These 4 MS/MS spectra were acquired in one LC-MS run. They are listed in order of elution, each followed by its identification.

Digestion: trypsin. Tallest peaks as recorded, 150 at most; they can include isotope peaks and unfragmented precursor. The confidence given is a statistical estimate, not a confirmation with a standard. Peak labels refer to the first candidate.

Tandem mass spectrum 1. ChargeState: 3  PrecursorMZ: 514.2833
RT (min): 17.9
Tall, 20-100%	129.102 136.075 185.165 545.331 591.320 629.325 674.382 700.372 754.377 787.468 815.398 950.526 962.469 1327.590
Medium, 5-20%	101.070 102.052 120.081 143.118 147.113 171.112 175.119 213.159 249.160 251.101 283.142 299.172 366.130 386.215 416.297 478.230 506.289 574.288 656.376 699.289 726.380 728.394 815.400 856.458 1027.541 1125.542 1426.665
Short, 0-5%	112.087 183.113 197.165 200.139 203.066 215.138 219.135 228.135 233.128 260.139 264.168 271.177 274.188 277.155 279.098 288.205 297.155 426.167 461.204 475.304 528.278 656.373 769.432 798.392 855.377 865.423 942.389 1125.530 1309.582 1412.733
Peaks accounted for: {"147.113": "y1 +K", "416.297": "y3 +IR", "674.382": "y5 +EE", "787.468": "y6 +I", "950.526": "y7 +Y", "1412.733": "y11", "200.139": "b2 +KA", "478.230": "b4 +DY", "591.320": "b5 +I", "754.377": "b6 +Y", "1125.542": "b9 +IEE", "129.102": "y1-18", "264.168": "y4-18^2", "656.373": "y5-18", "183.113": "b2-17", "297.155": "b3-18", "461.204": "b4-17", "574.288": "b5-17", "726.380": "a6", "249.160": "int(YI-28)", "251.101": "int(DY-28)", "277.155": "int(YI)", "279.098": "int(DY)", "528.278": "int(EEIR)", "112.087": "Imm-R-17", "136.075": "Imm-Y"}
Peptide candidates:
1. KADYIYIEEIRK 99%
PTMs: none; Chemical formula: C71H113N17O21; Observed mass: 1539.828 Da

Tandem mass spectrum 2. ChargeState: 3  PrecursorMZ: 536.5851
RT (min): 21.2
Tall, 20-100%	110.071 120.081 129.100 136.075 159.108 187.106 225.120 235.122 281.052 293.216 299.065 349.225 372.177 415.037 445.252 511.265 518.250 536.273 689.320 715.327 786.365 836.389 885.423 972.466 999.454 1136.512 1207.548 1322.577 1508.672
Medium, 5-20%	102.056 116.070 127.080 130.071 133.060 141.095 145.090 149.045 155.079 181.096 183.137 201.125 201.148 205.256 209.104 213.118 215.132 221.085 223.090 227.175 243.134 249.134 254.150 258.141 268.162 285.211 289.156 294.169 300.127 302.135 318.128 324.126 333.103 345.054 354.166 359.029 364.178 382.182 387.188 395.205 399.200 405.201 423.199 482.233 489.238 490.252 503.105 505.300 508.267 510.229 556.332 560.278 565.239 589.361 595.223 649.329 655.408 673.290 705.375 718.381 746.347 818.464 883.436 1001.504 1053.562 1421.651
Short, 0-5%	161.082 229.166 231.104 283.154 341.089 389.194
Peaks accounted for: {"445.252": "y4", "560.278": "y5 +D", "689.320": "y6 +E", "836.389": "y7 +F", "999.454": "y8 +Y", "1136.512": "y9 +H", "1207.548": "y10 +A", "1322.577": "y11 +D", "1421.651": "y12 +V", "1508.672": "y13 +S", "187.106": "b2 +VS", "268.162": "b3-18", "302.135": "int(SVD)", "423.199": "int(VDAH)", "102.056": "Imm-E", "110.071": "Imm-H", "120.081": "Imm-F", "136.075": "Imm-Y"}
Peptide candidates:
1. VSVDAHYFEDGNVR 99%
PTMs: none; Chemical formula: C70H102N20O24; Observed mass: 1606.733 Da
Looks chimeric with: VSVAFYEEK (2+, m/z 536.27): y3 405.201, y5 715.327, y6 786.365, y8 972.466

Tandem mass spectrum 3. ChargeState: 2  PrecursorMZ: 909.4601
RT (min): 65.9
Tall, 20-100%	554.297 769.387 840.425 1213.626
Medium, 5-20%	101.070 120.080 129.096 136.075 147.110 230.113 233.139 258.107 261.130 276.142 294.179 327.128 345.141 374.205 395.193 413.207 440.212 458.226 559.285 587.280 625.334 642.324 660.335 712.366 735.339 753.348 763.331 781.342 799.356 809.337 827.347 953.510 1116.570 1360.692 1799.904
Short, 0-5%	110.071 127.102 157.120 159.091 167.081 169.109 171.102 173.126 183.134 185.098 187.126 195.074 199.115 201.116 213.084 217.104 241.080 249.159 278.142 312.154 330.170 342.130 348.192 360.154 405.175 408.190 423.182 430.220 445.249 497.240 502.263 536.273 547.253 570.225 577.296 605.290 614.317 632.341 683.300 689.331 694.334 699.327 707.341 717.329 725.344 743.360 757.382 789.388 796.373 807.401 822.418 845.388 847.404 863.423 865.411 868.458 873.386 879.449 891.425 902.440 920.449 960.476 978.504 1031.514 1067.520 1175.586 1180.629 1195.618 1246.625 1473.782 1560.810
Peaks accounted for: {"294.179": "y2 +FK", "554.297": "y4 +PY", "625.334": "y5 +A", "712.366": "y6 +S", "769.387": "y7 +G", "840.425": "y8 +A", "953.510": "y9 +L", "1116.570": "y10 +Y", "1213.626": "y11 +P", "1360.692": "y12 +F", "1473.782": "y13 +L", "1560.810": "y14 +S", "258.107": "b2 +QE", "345.141": "b3 +S", "458.226": "b4 +L", "605.290": "b5 +F", "865.411": "b7 +PY", "822.418": "y8-18", "1195.618": "y11-18", "241.080": "b2-17", "327.128": "b3-18", "440.212": "b4-18", "587.280": "b5-18", "847.404": "b7-18", "960.476": "b8-18", "1031.514": "b9-18", "101.070": "a1", "230.113": "a2", "577.296": "a5", "348.192": "int(SLF)", "374.205": "int(PYL)", "408.190": "int(FPY)", "502.263": "int(PYLAG)", "120.080": "Imm-F", "136.075": "Imm-Y"}
Peptide candidates:
1. QESLFPYLAGSAPYFK 98%
PTMs: none; Chemical formula: C88H124N18O24; Observed mass: 1816.906 Da

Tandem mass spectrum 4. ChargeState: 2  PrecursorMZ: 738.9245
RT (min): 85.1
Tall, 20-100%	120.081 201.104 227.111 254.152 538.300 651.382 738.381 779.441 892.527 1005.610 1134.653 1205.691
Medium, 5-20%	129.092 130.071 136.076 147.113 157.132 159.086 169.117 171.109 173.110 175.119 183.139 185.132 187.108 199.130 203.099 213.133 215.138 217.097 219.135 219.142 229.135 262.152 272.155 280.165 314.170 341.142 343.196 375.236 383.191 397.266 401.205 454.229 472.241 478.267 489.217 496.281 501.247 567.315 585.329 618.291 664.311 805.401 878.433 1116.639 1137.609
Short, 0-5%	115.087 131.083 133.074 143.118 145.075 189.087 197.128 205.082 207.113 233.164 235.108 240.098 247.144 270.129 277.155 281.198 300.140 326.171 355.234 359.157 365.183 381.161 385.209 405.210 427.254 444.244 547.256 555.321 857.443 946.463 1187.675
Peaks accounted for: {"175.119": "y1 +R", "262.152": "y2 +S", "375.236": "y3 +I", "538.300": "y4 +Y", "651.382": "y5 +L", "779.441": "y6 +Q", "892.527": "y7 +I", "1005.610": "y8 +L", "1134.653": "y9 +E", "1205.691": "y10 +A", "343.196": "b4", "472.241": "b5 +E", "585.329": "b6 +L", "1116.639": "y9-18", "1187.675": "y10-18", "254.152": "b3-18", "454.229": "b5-18", "567.315": "b6-18", "131.083": "a2", "444.244": "a5", "277.155": "int(LY)", "314.170": "int(IAE)", "355.234": "int(LIQ)", "401.205": "int(SIAE)", "427.254": "int(IAEL)", "136.076": "Imm-Y"}
Peptide candidates:
1. ASIAELIQLYISR 99%
PTMs: none; Chemical formula: C67H113N17O20; Observed mass: 1475.834 Da